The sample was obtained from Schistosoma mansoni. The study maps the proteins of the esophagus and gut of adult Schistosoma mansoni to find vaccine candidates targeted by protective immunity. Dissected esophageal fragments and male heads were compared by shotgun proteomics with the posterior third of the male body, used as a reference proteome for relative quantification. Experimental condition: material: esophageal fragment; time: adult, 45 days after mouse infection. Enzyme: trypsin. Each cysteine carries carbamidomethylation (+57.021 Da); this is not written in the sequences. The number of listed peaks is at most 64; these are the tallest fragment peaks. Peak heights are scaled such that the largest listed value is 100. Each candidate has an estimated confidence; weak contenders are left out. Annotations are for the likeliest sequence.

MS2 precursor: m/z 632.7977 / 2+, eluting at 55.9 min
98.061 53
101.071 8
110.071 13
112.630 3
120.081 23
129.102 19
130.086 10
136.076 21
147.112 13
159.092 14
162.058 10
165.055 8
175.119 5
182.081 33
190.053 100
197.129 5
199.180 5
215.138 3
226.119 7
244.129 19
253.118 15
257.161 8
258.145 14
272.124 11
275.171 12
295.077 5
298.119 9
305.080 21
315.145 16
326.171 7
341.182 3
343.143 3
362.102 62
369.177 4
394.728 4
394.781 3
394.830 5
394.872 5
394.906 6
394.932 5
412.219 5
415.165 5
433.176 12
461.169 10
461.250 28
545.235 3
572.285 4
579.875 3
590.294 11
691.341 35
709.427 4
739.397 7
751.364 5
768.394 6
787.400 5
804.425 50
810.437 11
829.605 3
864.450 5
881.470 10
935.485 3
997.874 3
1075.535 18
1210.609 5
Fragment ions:
147.11 y1
275.17 y2
461.25 y3
590.29 y4
691.34 y5
804.43 y6
1075.54 y9
190.05 b1
305.08 b2
362.10 b3
461.17 b4
129.10 y1-H2O
130.09 y1-NH3
257.16 y2-H2O
258.15 y2-NH3
572.29 y4-H2O
787.40 y6-NH3
162.06 a1
433.18 a4
197.13 int IT-H2O
215.14 int IT
272.12 int DGV
315.15 int WQ
545.24 int TEWQ
101.07 imm(Q)
159.09 imm(W)
Best match: (ac)-M(ox)DGVITEWQK
Assignment confidence: firm, 99%
Also possible: n/a
Modified residues: acetylation on the N-terminus and oxidation on M1 | Theoretical neutral mass: 1263.5805 Da | Share of listed intensity explained: 60% | Cleavages seen: 9 of 9 | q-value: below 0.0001 | Protein's organism: Schistosoma mansoni | Observed mass: 1263.581 Da